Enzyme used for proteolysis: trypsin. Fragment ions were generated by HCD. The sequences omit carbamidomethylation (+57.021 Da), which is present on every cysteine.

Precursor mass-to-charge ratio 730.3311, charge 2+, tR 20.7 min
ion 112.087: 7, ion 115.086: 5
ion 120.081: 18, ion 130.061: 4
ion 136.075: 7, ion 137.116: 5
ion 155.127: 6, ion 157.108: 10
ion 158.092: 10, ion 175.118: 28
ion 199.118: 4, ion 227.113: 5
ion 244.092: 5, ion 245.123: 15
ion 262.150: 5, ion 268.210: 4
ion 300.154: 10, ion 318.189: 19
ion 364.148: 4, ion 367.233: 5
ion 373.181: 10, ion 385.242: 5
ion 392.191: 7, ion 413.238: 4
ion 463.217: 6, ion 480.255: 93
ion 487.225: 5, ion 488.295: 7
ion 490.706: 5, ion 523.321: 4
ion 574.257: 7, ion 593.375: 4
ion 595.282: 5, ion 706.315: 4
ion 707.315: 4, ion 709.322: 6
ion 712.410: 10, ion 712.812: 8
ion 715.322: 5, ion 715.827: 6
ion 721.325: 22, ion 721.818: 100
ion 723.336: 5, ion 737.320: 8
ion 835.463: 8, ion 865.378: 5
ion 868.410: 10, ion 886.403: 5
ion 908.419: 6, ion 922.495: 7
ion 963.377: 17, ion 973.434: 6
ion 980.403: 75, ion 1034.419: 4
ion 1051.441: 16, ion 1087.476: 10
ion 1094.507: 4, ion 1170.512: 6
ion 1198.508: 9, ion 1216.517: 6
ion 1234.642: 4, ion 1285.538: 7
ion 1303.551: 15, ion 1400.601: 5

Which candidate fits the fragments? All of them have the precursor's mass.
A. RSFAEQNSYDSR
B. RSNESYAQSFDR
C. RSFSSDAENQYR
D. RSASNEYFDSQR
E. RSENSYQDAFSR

Chosen: E (RSENSYQDAFSR).

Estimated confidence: confident
Ions assigned:
112.087 imm(R-NH3)
120.081 imm(F)
136.075 imm(Y)
157.108 y1-H2O
158.092 y1-NH3
175.118 y1
227.113 b2-NH3
244.092 int EN
245.123 y2-NH3
262.150 y2
373.181 b3
392.191 y3-NH3
480.255 y4
487.225 b4
490.706 b8²⁺
574.257 b5
595.282 y5
706.315 y6-NH3
709.322 a6
721.325 p-H2O²⁺
721.818 p-NH3²⁺
723.336 y6
737.320 b6
865.378 b7
886.403 y7
963.377 b8-NH3
973.434 y8
980.403 b8
1034.419 b9-NH3
1051.441 b9
1087.476 y9
1170.512 a10
1198.508 b10
1216.517 y10
1285.538 b11
1303.551 y11